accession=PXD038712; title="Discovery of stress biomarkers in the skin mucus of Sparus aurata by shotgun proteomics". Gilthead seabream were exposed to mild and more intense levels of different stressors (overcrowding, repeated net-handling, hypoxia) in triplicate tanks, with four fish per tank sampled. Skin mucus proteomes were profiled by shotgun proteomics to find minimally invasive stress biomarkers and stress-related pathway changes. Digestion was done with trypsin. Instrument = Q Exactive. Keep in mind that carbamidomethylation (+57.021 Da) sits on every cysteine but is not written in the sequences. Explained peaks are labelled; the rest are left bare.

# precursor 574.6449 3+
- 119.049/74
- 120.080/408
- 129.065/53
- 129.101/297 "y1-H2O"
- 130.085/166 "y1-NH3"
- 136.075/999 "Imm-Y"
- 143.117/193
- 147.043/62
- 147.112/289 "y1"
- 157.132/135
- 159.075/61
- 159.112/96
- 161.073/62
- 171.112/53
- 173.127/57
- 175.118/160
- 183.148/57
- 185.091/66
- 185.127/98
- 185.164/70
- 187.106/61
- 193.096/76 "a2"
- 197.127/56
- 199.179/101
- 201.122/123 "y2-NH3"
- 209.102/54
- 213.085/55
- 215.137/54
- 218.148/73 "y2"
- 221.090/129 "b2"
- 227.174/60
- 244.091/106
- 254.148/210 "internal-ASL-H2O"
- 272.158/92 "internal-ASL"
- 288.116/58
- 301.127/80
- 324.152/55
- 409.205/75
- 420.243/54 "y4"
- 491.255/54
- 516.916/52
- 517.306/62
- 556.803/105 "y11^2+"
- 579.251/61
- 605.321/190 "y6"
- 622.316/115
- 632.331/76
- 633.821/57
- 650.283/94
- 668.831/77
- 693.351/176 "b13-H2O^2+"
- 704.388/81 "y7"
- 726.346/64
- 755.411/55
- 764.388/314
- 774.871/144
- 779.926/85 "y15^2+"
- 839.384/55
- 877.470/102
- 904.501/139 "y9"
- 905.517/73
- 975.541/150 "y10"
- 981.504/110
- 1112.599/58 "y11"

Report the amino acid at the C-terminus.
Lysine (K)

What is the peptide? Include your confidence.
YGLIYHASLVGQTTAK
Estimated confidence: confident